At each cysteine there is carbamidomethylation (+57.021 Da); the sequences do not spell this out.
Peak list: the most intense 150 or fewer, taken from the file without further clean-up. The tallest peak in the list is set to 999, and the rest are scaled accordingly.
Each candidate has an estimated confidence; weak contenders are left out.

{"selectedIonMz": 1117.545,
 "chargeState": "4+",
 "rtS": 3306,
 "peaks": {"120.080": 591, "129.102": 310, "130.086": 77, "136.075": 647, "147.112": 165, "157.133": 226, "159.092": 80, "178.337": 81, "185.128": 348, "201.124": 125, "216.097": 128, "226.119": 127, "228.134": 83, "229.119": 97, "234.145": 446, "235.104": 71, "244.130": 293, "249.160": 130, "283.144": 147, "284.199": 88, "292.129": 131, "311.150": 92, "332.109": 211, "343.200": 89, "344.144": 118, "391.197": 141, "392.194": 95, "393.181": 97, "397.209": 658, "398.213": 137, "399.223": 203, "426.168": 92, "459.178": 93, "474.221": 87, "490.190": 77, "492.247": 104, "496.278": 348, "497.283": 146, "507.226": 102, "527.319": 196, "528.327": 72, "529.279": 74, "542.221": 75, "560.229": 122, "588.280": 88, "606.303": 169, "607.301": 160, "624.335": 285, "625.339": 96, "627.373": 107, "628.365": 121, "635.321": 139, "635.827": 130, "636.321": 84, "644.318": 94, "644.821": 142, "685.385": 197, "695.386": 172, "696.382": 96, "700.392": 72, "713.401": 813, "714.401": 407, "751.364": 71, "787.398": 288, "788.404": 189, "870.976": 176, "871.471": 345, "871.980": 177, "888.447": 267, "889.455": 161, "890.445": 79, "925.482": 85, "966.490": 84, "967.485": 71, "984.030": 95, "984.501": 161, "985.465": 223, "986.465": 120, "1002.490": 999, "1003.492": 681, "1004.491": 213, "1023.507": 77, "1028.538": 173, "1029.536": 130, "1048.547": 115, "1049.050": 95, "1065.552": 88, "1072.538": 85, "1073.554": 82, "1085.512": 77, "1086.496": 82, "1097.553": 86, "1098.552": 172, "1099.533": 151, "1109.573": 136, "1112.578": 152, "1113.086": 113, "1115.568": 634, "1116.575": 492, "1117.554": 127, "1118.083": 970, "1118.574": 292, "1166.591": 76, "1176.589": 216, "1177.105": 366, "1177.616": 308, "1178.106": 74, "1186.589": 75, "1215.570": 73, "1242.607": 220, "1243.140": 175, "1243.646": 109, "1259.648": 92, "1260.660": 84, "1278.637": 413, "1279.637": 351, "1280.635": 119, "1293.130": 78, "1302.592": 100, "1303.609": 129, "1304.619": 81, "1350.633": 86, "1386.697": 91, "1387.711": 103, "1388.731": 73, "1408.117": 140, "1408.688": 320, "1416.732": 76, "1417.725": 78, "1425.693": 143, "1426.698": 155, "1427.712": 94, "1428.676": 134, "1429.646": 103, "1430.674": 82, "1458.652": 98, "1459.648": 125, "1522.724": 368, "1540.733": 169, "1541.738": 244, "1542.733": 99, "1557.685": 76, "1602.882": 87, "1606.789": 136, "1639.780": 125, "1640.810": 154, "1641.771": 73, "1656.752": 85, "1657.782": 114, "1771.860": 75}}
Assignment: ALVDKWPDFNTVVVRPQEQEMTDDLDFYINTYQVYSK, near certain
Modified residues: none | Theoretical neutral mass: 4466.1417 Da | Explained intensity: 64% | Backbone bonds with an ion: 24 of 36 | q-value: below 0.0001 | Protein's organism: Mus musculus | Observed mass: 4466.151 Da | Stretches of unproven order: A1-L2, P7-D8, V13-R15, P16-E20, M21-L25
Ions assigned: 1002.490 = y8; 713.401 = b6; 1003.492 = y8 iso1; 397.209 = y3; 136.075 = imm. Y; 1115.568 = y9; 120.080 = imm. F; 1116.575 = y9 iso1; 234.145 = y2; 1278.637 = y10; 714.401 = b6 iso1; 1522.724 = y12-H2O; 1279.637 = y10 iso1; 185.128 = b2; 496.278 = y4; 871.471 = b15++ iso1; 1408.688 = y11-NH3; 129.102 = y1-H2O; 244.130 = internal DK; 787.398 = y6; 624.335 = y5; 888.447 = y7; 1541.738 = y12 iso1; 157.133 = a2; 985.465 = y8-NH3; 1176.589 = b20++; 1004.491 = y8 iso2; 332.109 = internal TDD; 399.223 = b4; 527.319 = b5; 788.404 = y6 iso1; 871.980 = b15++ iso2; 870.976 = b15++; 1098.552 = y9-NH3; 695.386 = b6-H2O; 1540.733 = y12; 147.112 = y1; 889.455 = y7 iso1; 1426.698 = y11 iso1; 497.283 = y4 iso1; 1425.693 = y11; 644.821 = b11++ iso1; 391.197 = internal YIN; 635.321 = b11-H2O++; 398.213 = y3 iso1; 292.129 = internal YQ; 635.827 = b11-H2O++ iso1; 216.097 = internal NT; 226.119 = internal PQ; 201.124 = internal TV; 986.465 = y8-NH3 iso1; 1280.635 = y10 iso2; 344.144 = internal DDL; 492.247 = internal YINT; 1387.711 = b12 iso1; 1542.733 = y12 iso2; 229.119 = internal DL; 625.339 = y5 iso1; 1427.712 = y11 iso2; 644.318 = b11++; 426.168 = internal DFY; 1386.697 = b12; 343.200 = internal VDK; 284.199 = b3; 1097.553 = y9-H2O; 925.482 = b8; 1072.538 = b9; 228.134 = internal IN; 159.092 = imm. W; 130.086 = y1-NH3; 1186.589 = b10; 529.279 = internal VDKW

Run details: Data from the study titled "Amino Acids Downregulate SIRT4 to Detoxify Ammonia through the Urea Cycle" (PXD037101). The sample derives from Mus musculus. Experimental condition: material: liver; extract: carbamyl-lysine peptide immunoenrichment. Proteins were proteolysed with trypsin. How were the spectra acquired? On Orbitrap Fusion Lumos, using HCD.